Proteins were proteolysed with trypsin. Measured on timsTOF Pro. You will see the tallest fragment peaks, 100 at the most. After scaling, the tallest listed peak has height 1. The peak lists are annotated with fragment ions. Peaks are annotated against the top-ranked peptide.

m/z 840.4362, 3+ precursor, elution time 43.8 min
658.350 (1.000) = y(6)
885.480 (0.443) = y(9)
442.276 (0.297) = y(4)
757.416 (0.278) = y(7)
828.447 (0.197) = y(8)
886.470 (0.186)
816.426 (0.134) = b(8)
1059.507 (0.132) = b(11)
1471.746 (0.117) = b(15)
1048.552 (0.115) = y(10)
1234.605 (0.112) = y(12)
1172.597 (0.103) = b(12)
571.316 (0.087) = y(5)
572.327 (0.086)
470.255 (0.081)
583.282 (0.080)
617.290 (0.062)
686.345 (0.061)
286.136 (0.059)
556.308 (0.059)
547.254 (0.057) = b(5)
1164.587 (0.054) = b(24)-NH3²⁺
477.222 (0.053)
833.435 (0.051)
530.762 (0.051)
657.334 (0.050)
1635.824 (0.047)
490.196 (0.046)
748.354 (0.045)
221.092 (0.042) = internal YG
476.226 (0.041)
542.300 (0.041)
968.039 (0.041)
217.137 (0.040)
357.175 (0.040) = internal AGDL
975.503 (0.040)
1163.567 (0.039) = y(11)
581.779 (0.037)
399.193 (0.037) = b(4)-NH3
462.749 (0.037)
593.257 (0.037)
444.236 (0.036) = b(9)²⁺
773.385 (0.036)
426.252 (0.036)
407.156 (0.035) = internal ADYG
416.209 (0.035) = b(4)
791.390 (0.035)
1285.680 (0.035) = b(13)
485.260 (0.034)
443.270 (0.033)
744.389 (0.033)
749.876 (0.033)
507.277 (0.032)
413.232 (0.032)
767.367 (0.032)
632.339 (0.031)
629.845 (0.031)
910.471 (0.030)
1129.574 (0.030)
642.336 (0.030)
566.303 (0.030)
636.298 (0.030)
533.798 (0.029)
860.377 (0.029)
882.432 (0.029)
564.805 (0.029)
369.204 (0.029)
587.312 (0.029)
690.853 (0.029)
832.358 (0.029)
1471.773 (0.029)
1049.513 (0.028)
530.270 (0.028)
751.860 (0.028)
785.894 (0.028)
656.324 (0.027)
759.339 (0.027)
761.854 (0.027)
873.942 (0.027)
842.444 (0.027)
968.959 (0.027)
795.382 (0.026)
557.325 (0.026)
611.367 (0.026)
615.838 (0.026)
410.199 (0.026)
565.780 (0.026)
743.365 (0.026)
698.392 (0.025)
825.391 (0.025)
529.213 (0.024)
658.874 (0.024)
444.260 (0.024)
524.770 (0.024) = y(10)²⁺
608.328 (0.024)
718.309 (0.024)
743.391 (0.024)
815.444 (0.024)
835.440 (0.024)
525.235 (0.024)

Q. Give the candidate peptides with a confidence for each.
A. AKSEMLGVAGDLLADYGAVSEPVAR [high]

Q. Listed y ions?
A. y4, y5, y6, y7, y8, y9, y10, y11 and y12.

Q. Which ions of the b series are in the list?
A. b4, b5, b8, b9, b11, b12, b13 and b15.